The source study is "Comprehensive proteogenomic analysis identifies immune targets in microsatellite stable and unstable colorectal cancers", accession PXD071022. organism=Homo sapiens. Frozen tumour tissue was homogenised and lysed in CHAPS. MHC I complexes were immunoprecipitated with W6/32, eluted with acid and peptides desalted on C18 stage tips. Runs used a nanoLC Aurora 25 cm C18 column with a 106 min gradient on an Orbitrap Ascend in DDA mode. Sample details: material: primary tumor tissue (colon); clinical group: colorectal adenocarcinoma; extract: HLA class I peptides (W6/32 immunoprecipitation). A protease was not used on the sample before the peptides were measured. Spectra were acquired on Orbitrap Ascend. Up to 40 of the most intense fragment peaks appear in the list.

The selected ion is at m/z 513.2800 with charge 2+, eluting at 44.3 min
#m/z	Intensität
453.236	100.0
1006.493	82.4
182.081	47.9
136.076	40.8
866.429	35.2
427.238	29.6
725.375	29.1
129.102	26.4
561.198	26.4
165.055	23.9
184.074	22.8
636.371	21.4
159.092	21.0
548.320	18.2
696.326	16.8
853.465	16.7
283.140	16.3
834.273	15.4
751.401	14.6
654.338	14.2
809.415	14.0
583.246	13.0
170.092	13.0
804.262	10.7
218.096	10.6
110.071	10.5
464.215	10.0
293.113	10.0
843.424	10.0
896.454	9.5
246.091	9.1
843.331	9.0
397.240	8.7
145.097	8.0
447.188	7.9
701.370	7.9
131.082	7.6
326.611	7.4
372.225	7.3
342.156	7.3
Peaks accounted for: immonium H at 110.07, a2 at 145.10, immonium W at 159.09, y2 at 342.16, b4 at 372.23, y7++ at 427.24, y5 at 654.34, y6 at 725.38, y7 at 853.47
Shortlist:
1. TAKALQAHW, high
Modifications: none; Formula: C47H72N14O12; Monoisotopic mass: 1024.5454 Da; Mass error: +0.0 ppm; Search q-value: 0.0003